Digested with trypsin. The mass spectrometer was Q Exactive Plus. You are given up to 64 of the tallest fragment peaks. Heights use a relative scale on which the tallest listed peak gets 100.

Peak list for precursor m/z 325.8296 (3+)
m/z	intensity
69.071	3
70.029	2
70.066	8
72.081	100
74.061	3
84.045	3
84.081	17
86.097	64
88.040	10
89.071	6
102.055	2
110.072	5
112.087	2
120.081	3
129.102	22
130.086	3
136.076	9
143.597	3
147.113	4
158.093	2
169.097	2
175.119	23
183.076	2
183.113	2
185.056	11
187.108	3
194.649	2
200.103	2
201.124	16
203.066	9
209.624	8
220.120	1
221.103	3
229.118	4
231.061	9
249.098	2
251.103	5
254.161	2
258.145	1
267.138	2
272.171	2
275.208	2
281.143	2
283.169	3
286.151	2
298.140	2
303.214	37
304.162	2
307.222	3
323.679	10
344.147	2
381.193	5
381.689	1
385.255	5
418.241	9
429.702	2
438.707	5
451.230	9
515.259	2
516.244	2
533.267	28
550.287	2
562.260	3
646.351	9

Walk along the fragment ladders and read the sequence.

With a charge of 3+, the precursor at m/z 325.8296 amounts to 974.467 Da as a neutral molecule.

y ladder (C-terminus first), start = water + proton (19.018):
y1 175.119: +156.101 = R
y2 303.214: +128.095 = K
y3 418.241: +115.027 = D
y4 533.267: +115.026 = D
y5 646.351: +113.084 = L/I
Gap from the last y ion to MH+: 329.12 = an unread stretch

Together the steps give (329.12 Da)LDDKR, with each open stretch written as its mass. I and L are not distinguished.

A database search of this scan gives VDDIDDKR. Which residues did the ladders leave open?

VDD weighs 329.122, for the gap of 329.12.
Total: 974.467 Da calculated, 974.467 Da from the precursor.

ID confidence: almost certain
Assignments: 72.08 (Imm-V) | 86.10 (Imm-L/I) | 303.21 (y2) | 533.27 (y4) | 175.12 (y1) | 84.08 (Imm-K-NH3) | 201.12 (int DI-CO) | 88.04 (Imm-D) | 323.68 (y5 2+) | 231.06 (int DD) | 646.35 (y5) | 203.07 (int DD-CO) | 418.24 (y3) | 209.62 (y3 2+) | 381.19 (y6 2+) | 438.71 (y7 2+) | 229.12 (int DI) | 187.11 (a2) | 143.60 (y2-NH3 2+) | 112.09 (Imm-R-NH3) | 267.14 (y4 2+) | 515.26 (y4-H2O) | 344.15 (int DDI) | 516.24 (y4-NH3) | 429.70 (y7-H2O 2+) | 158.09 (y1-NH3)